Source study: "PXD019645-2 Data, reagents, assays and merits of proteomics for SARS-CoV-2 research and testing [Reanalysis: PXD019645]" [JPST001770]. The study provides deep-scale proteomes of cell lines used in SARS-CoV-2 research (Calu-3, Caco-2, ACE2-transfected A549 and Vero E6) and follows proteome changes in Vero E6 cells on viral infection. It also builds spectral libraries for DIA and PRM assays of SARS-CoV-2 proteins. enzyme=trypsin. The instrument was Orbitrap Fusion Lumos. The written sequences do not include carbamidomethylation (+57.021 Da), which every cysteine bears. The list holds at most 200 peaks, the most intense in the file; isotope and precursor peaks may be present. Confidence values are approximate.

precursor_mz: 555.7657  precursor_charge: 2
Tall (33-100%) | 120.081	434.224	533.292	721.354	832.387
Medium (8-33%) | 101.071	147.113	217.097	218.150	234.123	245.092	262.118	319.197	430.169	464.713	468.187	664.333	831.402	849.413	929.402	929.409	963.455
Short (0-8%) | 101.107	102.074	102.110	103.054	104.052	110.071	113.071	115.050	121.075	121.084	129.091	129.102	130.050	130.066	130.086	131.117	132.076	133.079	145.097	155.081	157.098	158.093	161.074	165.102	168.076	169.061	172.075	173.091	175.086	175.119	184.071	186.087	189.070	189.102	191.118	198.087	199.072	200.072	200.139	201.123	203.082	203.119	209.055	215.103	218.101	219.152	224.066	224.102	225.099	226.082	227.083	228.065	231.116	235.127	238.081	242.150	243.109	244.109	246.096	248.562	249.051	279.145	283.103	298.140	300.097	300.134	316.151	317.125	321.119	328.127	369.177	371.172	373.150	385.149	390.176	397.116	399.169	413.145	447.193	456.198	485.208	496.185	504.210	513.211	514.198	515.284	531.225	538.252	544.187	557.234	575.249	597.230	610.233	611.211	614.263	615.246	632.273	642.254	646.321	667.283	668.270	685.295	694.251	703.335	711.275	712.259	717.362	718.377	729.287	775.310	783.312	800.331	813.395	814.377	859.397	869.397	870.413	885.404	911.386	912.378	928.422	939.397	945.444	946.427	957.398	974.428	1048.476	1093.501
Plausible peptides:
- FNQGMVDTAK, probability 0.99
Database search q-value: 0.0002; Measured neutral mass: 1109.517 Da
Fragment ions:
| m/z | ion |
|---|---|
| 147.113 | y1 |
| 218.150 | y2 |
| 319.197 | y3 |
| 434.224 | y4 |
| 533.292 | y5 |
| 664.333 | y6 |
| 721.354 | y7 |
| 849.413 | y8 |
| 963.455 | y9 |
| 262.118 | b2 |
| 390.176 | b3 |
| 447.193 | b4 |
| 129.102 | y1-H2O |
| 130.086 | y1-NH3 |
| 200.139 | y2-H2O |
| 201.123 | y2-NH3 |
| 515.284 | y5-H2O |
| 646.321 | y6-H2O |
| 831.402 | y8-H2O |
| 832.387 | y8-NH3 |
| 945.444 | y9-H2O |
| 946.427 | y9-NH3 |
| 244.109 | b2-H2O |
| 245.092 | b2-NH3 |
| 373.150 | b3-NH3 |
| 430.169 | b4-NH3 |
| 775.310 | b7-NH3 |
| 234.123 | a2 |
| 145.097 | internal-TA-CO |
| 155.081 | internal-TA-H2O |
| 158.093 | internal-QG-CO |
| 161.074 | internal-GM-CO |
| 173.091 | internal-TA |
| 186.087 | internal-QG |
| 189.070 | internal-GM |
| 203.119 | internal-MV-CO |
| 215.103 | internal-VD |
| 231.116 | internal-MV |
| 243.109 | internal-NQ |
| 298.140 | internal-VDT-H2O |
| 316.151 | internal-VDT |
| 317.125 | internal-QGM |
| 101.071 | immonium Q |
| 101.107 | immonium K |
| 104.052 | immonium M |
| 120.081 | immonium F |
| 102.074 | immonium Q 13C |
| 121.084 | immonium F 13C |
| 219.152 | y2 13C |
| 235.127 | a2 13C |
| 246.096 | b2-NH3 13C |